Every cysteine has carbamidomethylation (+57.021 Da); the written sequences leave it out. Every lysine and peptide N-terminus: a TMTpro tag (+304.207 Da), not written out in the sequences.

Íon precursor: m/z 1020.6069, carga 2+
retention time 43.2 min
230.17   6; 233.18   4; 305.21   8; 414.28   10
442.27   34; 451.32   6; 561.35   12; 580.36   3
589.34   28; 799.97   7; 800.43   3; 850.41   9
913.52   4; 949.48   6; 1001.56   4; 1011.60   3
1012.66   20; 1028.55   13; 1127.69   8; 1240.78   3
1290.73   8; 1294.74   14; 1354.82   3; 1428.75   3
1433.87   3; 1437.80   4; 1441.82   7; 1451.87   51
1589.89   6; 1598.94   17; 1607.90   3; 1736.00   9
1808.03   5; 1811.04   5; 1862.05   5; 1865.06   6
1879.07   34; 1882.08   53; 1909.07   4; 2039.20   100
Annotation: y1 +K (451.32); y2 +E (580.36); y3 +K (1012.66); y4 +D (1127.69); y5 +I (1240.78); y6 +N (1354.82); y7 +P (1451.87); y8 +F (1598.94); y8^2+ (799.97); b1 +H (442.27); b2 +F (589.34); b4 +PN (800.43); b5 +I (913.52); b6 +D (1028.55); b8 +KE (1589.89); y7-H2O (1433.87); a1 (414.28); a2 (561.35); prec-H2O^2+ (1011.60); int PNIDKE (1001.56); tag ion (305.21)
Candidates, best first:
  HFPNIDKEK	99%
Elemental formula: C75[13C]21H153N17[15N]6O24
Error: +0.3 ppm
Intensity explained: 46%
Cleavages seen: 8 of 8
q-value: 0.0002
Source protein: Cytoplasmic dynein 1 heavy chain 1 (Dync1h1, P38650)
Location: 2855-2863
Protein's organism: Rattus norvegicus
Precursor neutral mass: 2039.199 Da
Residues whose order the peaks leave open: none

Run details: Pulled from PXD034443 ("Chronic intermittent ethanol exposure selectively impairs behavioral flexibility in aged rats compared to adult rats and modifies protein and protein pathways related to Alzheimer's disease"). Biological source: Rattus norvegicus. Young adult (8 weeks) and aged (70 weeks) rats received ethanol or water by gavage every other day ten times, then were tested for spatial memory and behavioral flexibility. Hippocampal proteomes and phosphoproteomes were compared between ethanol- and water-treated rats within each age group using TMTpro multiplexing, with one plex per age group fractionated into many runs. Conditions of this sample: material: hippocampus; time: aged (70 weeks old at start); tmt mix: ethanol gavage and water gavage rats; fraction: 11. Cleavage enzyme: trypsin. Which instrument? Q Exactive HF.